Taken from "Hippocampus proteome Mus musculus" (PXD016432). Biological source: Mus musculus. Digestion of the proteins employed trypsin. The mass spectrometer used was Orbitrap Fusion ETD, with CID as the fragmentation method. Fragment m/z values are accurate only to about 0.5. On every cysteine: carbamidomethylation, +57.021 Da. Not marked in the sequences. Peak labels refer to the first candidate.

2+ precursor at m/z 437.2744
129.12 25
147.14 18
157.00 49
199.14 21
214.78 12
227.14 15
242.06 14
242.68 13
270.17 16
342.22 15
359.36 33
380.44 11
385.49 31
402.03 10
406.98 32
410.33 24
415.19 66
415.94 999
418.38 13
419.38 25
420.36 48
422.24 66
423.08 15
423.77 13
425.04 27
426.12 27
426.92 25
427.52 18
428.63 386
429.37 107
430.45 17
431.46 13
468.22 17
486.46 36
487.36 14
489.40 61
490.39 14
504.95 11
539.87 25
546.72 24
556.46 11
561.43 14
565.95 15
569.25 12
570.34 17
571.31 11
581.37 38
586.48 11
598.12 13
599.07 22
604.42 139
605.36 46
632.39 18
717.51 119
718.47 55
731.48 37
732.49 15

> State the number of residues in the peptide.
7 residues.

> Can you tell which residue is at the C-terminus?
K = lysine.

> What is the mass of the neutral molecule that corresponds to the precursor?
872.534 Da, from (m/z − 1.00728) × 2.

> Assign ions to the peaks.
b(1)+ (157.00) | y(6)++ (359.36) | parent-H2O++ (428.63) | b(4)+ (486.46) | b(4)+ 13C (487.36) | y(4)+ (489.40) | y(4)+ 13C (490.39) | b(5)-H2O+ (581.37) | y(5)+ (604.42) | y(5)+ 13C (605.36) | y(6)+ (717.51) | y(6)+ 13C (718.47)

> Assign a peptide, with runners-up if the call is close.
(carb)-LLDTLKK, probability 0.90

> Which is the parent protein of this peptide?
Syntaxin-binding protein 1 (Stxbp1, O08599), residues 578 to 584.

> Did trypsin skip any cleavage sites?
Yes: after K6 (1 in all).